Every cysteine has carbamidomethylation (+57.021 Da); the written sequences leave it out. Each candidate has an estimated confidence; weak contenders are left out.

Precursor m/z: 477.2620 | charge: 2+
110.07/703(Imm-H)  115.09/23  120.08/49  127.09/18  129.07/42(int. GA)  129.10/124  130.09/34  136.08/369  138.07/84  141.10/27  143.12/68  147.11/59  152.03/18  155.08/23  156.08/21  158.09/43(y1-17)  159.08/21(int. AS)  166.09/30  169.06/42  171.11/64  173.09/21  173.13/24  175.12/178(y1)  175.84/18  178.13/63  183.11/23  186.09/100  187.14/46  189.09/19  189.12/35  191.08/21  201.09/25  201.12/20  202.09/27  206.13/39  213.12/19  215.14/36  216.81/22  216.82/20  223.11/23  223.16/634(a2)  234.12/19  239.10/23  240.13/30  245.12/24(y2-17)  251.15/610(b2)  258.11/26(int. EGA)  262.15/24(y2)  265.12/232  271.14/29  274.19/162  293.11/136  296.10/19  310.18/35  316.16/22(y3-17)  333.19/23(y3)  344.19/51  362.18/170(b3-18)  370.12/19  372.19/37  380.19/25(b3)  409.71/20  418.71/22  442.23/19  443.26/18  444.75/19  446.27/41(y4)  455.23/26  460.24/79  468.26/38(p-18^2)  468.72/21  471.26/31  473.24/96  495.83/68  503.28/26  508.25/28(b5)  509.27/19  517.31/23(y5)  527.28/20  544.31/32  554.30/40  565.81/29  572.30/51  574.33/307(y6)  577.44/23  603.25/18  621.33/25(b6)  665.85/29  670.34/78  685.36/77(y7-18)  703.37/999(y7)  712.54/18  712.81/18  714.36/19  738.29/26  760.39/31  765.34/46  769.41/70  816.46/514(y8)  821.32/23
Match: HLEGALASR
Probability: 99%
PTMs: none | Chemical formula: C40H68N14O13 | Bond coverage: 8 of 8 | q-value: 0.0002 | From protein: Abc transporter (A0A0F7SPL0) | Residues: 123-131 | Precursor neutral mass: 952.509 Da | Order taken from the database: none

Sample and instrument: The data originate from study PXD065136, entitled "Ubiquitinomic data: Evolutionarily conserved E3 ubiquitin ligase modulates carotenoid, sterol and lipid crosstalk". The sample originates from Phaffia rhodozyma. Peptides were produced with trypsin as the protease. Instrument: Q Exactive HF-X; fragmentation: HCD.